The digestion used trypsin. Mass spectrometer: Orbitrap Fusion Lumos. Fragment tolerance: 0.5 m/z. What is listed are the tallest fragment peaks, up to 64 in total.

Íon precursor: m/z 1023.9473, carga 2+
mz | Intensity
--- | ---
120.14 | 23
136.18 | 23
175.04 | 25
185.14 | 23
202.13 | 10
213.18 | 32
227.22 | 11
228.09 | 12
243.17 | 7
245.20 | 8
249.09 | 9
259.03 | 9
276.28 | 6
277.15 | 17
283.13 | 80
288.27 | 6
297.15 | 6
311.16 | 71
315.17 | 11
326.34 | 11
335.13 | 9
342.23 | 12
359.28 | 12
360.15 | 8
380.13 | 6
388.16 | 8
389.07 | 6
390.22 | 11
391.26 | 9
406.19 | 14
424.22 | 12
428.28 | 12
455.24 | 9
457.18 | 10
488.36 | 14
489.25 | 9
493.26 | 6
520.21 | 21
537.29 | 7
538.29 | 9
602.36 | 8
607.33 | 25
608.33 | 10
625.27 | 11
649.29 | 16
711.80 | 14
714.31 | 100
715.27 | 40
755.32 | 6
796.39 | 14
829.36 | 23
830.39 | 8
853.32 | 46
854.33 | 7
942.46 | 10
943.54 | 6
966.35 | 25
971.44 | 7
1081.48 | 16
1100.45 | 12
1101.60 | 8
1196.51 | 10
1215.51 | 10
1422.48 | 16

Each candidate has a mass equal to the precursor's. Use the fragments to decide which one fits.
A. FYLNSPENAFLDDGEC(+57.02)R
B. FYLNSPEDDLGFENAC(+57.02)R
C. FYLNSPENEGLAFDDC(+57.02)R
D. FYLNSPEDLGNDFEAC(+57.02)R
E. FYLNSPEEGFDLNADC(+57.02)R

B: FYLNSPEDDLGFENAC(+57.02)R. Totals of matched b and y ions: 10 for A, 17 for B, 10 for C, 13 for D and 10 for E.

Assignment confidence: 99%
Ions assigned: 283.13 -> a2+ | 311.16 -> b2+ | 853.32 -> y7+ | 175.04 -> y1+ | 966.35 -> y8+ or b8+ | 607.33 -> b5-H2O+ | 136.18 -> imm Y | 520.21 -> y4+ or b4-H2O+ | 1422.48 -> y12+ | 1081.48 -> y9+ or b9+ | 649.29 -> y5+ | 711.80 -> y12++ | 406.19 -> y3+ or b3-H2O+ | 796.39 -> y6+ | 424.22 -> b3+ | 625.27 -> b5+ | 1196.51 -> y10+ | 538.29 -> b4+ | 335.13 -> y2+ | 388.16 -> y3-H2O+ | 854.33 -> y7+ M+1 | 755.32 -> y13++